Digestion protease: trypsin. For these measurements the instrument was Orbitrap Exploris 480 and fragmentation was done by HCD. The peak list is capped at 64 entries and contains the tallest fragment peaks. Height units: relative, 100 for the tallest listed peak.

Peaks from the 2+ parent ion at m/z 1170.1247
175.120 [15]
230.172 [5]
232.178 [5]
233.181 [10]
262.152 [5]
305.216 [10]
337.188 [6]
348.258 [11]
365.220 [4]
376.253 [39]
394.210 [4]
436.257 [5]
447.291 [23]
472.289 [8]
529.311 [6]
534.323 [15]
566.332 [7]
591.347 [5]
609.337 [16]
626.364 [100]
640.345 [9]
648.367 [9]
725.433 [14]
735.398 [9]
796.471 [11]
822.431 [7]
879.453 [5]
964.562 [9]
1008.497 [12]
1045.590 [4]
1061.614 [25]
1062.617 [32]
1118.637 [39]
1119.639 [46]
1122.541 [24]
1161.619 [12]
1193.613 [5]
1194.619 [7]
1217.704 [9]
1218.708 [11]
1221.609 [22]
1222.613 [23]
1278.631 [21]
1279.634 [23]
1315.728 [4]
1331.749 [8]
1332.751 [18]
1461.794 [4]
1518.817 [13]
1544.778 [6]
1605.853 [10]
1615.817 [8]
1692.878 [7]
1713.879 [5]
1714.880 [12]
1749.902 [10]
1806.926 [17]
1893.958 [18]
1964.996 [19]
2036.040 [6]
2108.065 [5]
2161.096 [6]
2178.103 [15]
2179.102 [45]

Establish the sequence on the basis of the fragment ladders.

The precursor sits at m/z 1170.1247 with charge 2+, so the neutral mass is 2338.235 Da.

y ladder (C-terminus first), start = water + proton (19.018):
y1 175.120: +156.102 = R
y2 262.152: +87.032 = S
y4 472.289: +210.137 = a gap that may be L/I + P (this step gives no order)
y5 529.311: +57.022 = G
y6 626.364: +97.053 = P
y7 725.433: +99.069 = V
y8 796.471: +71.038 = A
y10 964.562: +168.091 = a gap that may be A + P (this step gives no order)
y11 1061.614: +97.052 = P
y12 1118.637: +57.023 = G
y13 1217.704: +99.067 = V
y14 1331.749: +114.045 = N
Gap from the last y ion to MH+: 1007.49 = a gap, not read here

Here is the b series, read from the N-terminus and starting from a proton (1.007):
b1 376.253: +375.246 = A with the terminal +304.21
b2 447.291: +71.038 = A
b3 534.323: +87.032 = S
b4 591.347: +57.024 = G
b5 648.367: +57.020 = G
b6 735.398: +87.031 = S
b7 822.431: +87.033 = S
b8 879.453: +57.022 = G
b9 1008.497: +129.044 = E
b10 1122.541: +114.044 = N
b11 1221.609: +99.068 = V
b12 1278.631: +57.022 = G
b 1713.879: +435.248 = a gap, not read here
b 1964.996: +251.117 = a gap that may be H + N (this step gives no order)
Whole peptide (MH+, less water) minus the last b ion: 356.24 = a gap, not read here

Between the cleavages of b 1964.996 and y 472.289, by the precursor mass: 97.04 = P
Between the cleavages of b 1964.996 and y 262.152, by the precursor mass: 113.10 = L/I

Partial sequence: (+304.21)-AASGGSSGENVGP(168.091 Da)AVPGPLSR. L stands for leucine or isoleucine, which have the same mass.

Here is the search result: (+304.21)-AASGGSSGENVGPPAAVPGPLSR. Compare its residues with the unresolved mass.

168.091: PA, 168.090 by calculation
Whole peptide: calculated 2338.220 Da, measured 2338.235.

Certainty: secure, 99%
Matched peaks: [(175.120, "y1"), (262.152, "y2"), (305.216, "tag ion"), (337.188, "internal-PPAA"), (348.258, "a1"), (365.220, "internal-PGPL"), (376.253, "b1"), (436.257, "internal-PPAAV"), (447.291, "b2"), (472.289, "y4"), (529.311, "y5"), (534.323, "b3"), (591.347, "b4"), (609.337, "y6-NH3"), (626.364, "y6"), (648.367, "b5"), (725.433, "y7"), (735.398, "b6"), (796.471, "y8"), (822.431, "b7"), (879.453, "b8"), (964.562, "y10"), (1008.497, "b9"), (1061.614, "y11"), (1062.617, "y11 13C"), (1118.637, "y12"), (1119.639, "y12 13C"), (1122.541, "b10"), (1161.619, "p-NH3²⁺"), (1193.613, "a11"), (1194.619, "a11 13C"), (1217.704, "y13"), (1218.708, "y13 13C"), (1221.609, "b11"), (1222.613, "b11 13C"), (1278.631, "b12"), (1279.634, "b12 13C"), (1331.749, "y14"), (1713.879, "b17"), (1964.996, "b20")]